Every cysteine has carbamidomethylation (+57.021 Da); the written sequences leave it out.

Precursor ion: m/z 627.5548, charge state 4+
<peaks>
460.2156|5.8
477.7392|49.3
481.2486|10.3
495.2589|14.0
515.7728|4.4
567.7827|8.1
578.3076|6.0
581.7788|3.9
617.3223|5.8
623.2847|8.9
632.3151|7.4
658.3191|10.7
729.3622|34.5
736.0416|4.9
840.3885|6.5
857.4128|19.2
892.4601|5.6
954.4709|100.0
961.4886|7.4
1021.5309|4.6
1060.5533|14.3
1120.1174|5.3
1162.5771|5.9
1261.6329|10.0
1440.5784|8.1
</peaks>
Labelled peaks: y8++ at 477.74; y4 at 495.26; internal PAGSHK at 578.31; internal PQAYY at 623.28; y5 at 658.32; y6 at 729.36; y7-NH3 at 840.39; y7 at 857.41; y8 at 954.47
Possible peptides:
#1 YEGGSPAGSHKPNTAVPQAYYNAK - 0.60
Observed mass: 2506.190 Da

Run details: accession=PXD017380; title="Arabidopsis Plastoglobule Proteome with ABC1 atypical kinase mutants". The sample was obtained from Arabidopsis thaliana. Digestion of the proteins employed trypsin. Instrument of acquisition: Q Exactive.